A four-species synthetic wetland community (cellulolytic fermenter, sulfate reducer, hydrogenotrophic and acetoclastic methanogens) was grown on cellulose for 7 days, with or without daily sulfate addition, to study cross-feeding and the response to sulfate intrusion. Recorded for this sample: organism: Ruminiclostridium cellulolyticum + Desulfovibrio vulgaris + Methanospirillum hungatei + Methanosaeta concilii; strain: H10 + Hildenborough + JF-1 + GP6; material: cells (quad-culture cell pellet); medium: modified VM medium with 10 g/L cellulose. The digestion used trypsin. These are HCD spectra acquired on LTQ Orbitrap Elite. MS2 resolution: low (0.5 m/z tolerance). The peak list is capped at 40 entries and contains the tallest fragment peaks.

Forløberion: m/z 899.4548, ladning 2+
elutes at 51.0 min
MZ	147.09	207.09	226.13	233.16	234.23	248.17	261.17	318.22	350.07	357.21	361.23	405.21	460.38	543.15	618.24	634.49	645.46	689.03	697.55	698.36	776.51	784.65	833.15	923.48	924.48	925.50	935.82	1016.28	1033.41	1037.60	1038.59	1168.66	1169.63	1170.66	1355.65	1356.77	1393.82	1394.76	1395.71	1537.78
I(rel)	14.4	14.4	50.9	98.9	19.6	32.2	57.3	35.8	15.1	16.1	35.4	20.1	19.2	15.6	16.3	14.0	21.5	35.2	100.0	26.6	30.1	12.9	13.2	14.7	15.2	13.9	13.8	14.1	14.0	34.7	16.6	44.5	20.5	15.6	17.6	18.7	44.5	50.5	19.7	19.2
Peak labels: 147.09 (y1) | 248.17 (y2) | 361.23 (y3) | 460.38 (y4) | 645.46 (y6) | 776.51 (y7) | 923.48 (y8) | 1037.60 (y9) | 1168.66 (y10) | 1393.82 (y12) | 697.55 (y12++) | 1537.78 (y14) | 261.17 (b2) | 318.22 (b3) | 405.21 (b4) | 233.16 (a2) | 1038.59 (y9 iso1) | 1169.63 (y10 iso1)
Proposed peptide: FIGSPQMNFMNAVLTK (0.99)
Molecular formula: C81H128N20O22S2; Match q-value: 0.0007; Protein's organism: Ruminiclostridium cellulolyticum; Neutral mass: 1796.895 Da